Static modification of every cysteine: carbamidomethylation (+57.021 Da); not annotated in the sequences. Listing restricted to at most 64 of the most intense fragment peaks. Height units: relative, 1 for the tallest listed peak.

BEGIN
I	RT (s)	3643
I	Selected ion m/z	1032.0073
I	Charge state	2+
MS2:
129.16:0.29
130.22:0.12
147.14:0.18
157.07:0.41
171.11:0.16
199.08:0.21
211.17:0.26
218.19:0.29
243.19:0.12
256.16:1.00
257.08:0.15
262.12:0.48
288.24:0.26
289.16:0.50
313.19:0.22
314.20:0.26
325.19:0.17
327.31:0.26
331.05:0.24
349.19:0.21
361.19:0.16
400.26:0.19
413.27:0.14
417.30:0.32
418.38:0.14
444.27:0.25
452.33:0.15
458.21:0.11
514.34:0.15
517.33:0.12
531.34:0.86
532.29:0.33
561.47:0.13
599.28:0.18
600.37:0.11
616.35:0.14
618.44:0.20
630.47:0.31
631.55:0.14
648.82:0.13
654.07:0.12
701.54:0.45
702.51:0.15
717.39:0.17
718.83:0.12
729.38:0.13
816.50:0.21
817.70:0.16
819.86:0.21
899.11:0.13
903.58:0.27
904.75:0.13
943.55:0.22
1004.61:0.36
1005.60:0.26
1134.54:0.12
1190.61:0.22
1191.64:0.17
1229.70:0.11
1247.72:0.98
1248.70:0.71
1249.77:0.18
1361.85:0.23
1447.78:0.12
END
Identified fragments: 147.14 (y1), 218.19 (y2), 289.16 (y3), 417.30 (y4), 531.34 (y5), 630.47 (y6), 701.54 (y7), 903.58 (y9), 1004.61 (y10), 1190.61 (y12), 1247.72 (y13), 1447.78 (y15), 157.07 (b2), 256.16 (b3), 616.35 (b6), 400.26 (y4-17), 514.34 (y5-17), 452.33 (b5-17), 599.28 (b6-17), 327.31 (a4), 129.16 (a2 or y1-18), 816.50 (y8 or b8), 1229.70 (b13-18 or y13-18), 532.29 (y5 iso1), 631.55 (y6 iso1), 702.51 (y7 iso1), 904.75 (y9 iso1), 1005.60 (y10 iso1), 1191.64 (y12 iso1), 1248.70 (y13 iso1)
Suggested sequence: GVVVNM(ox)SLGGETSDAVNQAAK
How sure: high
Elemental formula: C84H143N25O33S
Mass error: -0.0 ppm
Intensity explained: 62%
Backbone bonds with an ion: 14 of 20
Source protein: Cuticle-degrading protease (FOXG_12263, A0A0J9VNU2)
Residues: 237-257
Measured neutral mass: 2062.000 Da
Order not shown by the fragments: G1-V2, V4-M6, S7-L8, G10-E11, S13-D14

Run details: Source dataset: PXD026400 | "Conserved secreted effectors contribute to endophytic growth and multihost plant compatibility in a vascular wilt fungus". Sample from Fusarium oxysporum f. sp. lycopersici 4287. The digest was prepared with trypsin. The experiment used LTQ Orbitrap Elite as its mass spectrometer. Expect fragment mass errors of up to 0.5 m/z.